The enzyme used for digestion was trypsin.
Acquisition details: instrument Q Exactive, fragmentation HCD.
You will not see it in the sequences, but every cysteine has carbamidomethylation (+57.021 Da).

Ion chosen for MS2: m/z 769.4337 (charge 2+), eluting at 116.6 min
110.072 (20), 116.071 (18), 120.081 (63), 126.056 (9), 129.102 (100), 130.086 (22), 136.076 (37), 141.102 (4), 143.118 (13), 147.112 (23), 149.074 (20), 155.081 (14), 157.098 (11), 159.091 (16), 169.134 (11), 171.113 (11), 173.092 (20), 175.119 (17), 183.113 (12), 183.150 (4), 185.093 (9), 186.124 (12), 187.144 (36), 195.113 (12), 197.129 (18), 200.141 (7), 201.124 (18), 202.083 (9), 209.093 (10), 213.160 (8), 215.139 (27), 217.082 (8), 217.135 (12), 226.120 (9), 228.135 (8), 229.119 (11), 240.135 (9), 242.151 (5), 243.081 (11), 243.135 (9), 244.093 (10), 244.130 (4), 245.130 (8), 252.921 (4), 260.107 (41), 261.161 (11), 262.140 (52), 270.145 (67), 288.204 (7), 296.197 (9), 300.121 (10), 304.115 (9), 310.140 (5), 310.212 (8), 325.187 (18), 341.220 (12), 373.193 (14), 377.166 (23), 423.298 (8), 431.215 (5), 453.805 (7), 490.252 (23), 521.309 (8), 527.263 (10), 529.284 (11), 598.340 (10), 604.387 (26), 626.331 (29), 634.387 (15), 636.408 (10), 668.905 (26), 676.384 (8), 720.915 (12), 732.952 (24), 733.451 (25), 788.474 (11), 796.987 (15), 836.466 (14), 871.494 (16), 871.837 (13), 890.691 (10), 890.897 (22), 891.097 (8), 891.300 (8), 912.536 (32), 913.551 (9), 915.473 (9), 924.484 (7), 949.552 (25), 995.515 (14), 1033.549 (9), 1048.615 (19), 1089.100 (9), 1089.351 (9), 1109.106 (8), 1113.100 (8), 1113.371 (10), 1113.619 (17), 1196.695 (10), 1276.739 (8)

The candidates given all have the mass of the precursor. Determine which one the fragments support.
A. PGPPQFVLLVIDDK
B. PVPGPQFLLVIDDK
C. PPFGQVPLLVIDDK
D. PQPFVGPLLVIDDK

It's C: PPFGQVPLLVIDDK.

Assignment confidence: 0.99
Peak labels: imm(F) = 120.08; y1-18 = 129.10; y1-17 = 130.09; y1 = 147.11; b2 = 195.11; y2-18 = 244.13; y2 = 262.14; VPL internal = 310.21; QVP internal = 325.19; y3 = 377.17; VPLL internal = 423.30; y4 = 490.25; b5 = 527.26; a6 = 598.34; b6 = 626.33; y13^2 = 720.92; b8 = 836.47; y8 = 912.54; b9 = 949.55; b10 = 1048.62; y11 = 1196.70; b12 = 1276.74